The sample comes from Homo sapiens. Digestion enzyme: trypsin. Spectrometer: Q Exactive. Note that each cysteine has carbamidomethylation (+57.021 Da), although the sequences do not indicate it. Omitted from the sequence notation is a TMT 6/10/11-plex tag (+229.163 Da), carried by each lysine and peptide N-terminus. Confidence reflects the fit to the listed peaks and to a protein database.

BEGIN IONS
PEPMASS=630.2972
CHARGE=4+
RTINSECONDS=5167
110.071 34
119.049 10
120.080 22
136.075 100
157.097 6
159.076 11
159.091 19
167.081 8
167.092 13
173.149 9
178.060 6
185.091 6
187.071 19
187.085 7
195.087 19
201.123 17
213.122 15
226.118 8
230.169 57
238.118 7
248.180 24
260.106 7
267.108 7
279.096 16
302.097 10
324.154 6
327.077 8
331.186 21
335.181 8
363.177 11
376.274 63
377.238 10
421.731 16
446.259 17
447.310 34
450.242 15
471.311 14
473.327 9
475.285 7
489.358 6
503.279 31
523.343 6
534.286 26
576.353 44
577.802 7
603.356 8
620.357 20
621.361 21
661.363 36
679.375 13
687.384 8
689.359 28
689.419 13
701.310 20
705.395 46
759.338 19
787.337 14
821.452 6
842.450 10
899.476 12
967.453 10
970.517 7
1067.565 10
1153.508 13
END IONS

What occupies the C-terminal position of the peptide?
Lysine, written K.

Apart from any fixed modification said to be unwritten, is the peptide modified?
Yes, as follows: phosphorylation on S2.

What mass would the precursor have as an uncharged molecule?
The m/z less the proton mass (1.00728), all multiplied by 4, is 2517.160 Da.

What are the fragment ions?
mz,ion
376.274,y(1)
447.310,y(2)
576.353,y(3)
705.395,y(4)
842.450,y(5)
421.731,y(5) 2+
899.476,y(6)
450.242,y(6) 2+
970.517,y(7)
1067.565,y(8)
534.286,y(8) 2+
577.802,y(9) 2+
377.238,b(1)
787.337,b(4)
687.384,y(4)-H2O
446.259,b(2)-H3PO4
503.279,b(3)-H3PO4
689.359,b(4)-H3PO4
967.453,b(6)-H3PO4
1153.508,b(8)-H3PO4
759.338,a(4)
157.097,int SP-CO
159.076,int DA-CO
167.081,int SP-H2O
167.092,int GH-CO
185.091,int SP
187.071,int DA
195.087,int GH
201.123,int LS
226.118,int PAG
267.108,int HE
279.096,int YD
302.097,int DAD
363.177,int PAGH
110.071,imm(H)
120.080,imm(F)
136.075,imm(Y)
159.091,imm(W)
230.169,intact tag

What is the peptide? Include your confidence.
FS(+79.97)GWYDADLSPAGHEEAK
Chance of being right: 99%
Also possible: none

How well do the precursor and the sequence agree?
The theoretical value, m/z 630.2978, yields a relative error of -0.9 ppm.

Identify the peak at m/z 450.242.
The peak at m/z 450.242 is y(6) 2+: the last 6 residues (GHEEAK), charge 2+.